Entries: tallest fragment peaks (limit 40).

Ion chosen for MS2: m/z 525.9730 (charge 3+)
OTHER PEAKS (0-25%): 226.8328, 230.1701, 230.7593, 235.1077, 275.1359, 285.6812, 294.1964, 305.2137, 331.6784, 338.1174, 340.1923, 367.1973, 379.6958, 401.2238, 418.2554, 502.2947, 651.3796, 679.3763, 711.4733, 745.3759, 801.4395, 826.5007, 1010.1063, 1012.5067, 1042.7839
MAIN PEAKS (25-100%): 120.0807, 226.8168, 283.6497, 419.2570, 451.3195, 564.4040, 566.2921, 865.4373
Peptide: (tmtpro)-NM(ox)LADFLK(tmtpro) (very high)
Modifications: a TMTpro tag on the N-terminus, oxidation on M2 and a TMTpro tag on K8
Chemical formula: C59[13C]14H120N12[15N]4O19S
Precursor mass error: -1.0 ppm
Matched intensity: 68%
Cleavages seen: 7 of 7
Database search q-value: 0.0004
Source protein: HTH cro/C1-type domain-containing protein (Bd2497, Q6MKA9)
Residues: 5-12
Protein's organism: Bdellovibrio bacteriovorus
Neutral mass: 1574.897 Da
Stretches of unproven order: none
Peak annotations:
* 120.08 = immonium F
* 305.21 = whole tag
* 419.26 = b1
* 451.32 = y1
* 502.29 = b2-CH4SO
* 564.40 = y2
* 566.29 = b2
* 651.38 = a3
* 679.38 = b3
* 711.47 = y3
* 801.44 = b5-CH4SO
* 826.50 = y4
* 865.44 = b5
* 1012.51 = b6

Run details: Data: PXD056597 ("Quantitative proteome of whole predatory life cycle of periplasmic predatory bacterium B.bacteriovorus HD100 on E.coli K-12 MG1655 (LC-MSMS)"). This one is from Bdellovibrio bacteriovorus HD100. Sample conditions: strain: HD100 and K-12 MG1655; material: cell pellet; genotype: wild type; medium: Ca/HEPES buffer. Digested with trypsin. The mass spectrometer was Orbitrap Fusion Lumos.